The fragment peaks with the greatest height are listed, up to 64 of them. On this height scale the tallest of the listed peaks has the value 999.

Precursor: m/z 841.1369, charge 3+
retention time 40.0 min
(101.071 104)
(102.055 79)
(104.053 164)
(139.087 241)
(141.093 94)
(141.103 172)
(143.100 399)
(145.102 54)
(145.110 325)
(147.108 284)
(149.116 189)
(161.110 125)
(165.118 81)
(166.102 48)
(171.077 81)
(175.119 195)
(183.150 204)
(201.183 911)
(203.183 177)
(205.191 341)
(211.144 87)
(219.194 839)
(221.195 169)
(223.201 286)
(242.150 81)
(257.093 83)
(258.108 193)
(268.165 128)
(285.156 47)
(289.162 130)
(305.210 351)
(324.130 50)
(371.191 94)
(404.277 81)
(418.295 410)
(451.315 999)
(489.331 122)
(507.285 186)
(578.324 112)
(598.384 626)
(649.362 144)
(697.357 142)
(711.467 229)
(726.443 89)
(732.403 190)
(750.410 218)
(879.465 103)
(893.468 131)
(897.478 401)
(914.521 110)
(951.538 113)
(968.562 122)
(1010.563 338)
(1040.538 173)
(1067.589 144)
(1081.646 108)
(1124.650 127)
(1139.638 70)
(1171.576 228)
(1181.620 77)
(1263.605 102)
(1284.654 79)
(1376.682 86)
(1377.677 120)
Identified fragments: y1 +K[iTRAQ8plex] at 451.32, y2 +F at 598.38, y6 at 914.52, y8 +PI at 1124.65, b1 +[iTRAQ8plex]-L at 418.30, b2 +A at 489.33, b5 +M[Oxidation]QE at 893.47, b6 +F at 1040.54, b7 +M at 1171.58, b8 +I at 1284.65, internal IGA at 242.15, internal PIG at 268.17, Imm-Q at 101.07, Imm-E at 102.06, Imm-M at 104.05, tag ion at 305.21
Peptide: [iTRAQ8plex]-LAM[Oxidation]QEFMILPIGASTFK[iTRAQ8plex] (confidence 99%)
Precursor error: -2.3 ppm
Matched intensity: 30%
Bonds covered: 10 of 16
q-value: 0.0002
Order taken from the database: M3-E5, P10-I11, G12-T15

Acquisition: Biological source: Acanthochromis polyacanthus. Experimental condition: material: whole brain; time: juvenile, 5 weeks old; extract: protein, tryptic peptides, SCX fractionated; mixed channels: control and elevated CO2 (short-term, long-term, inter-generational) for sensitive and tolerant parental phenotypes. The sample was digested using trypsin. The instrument was Q Exactive HF.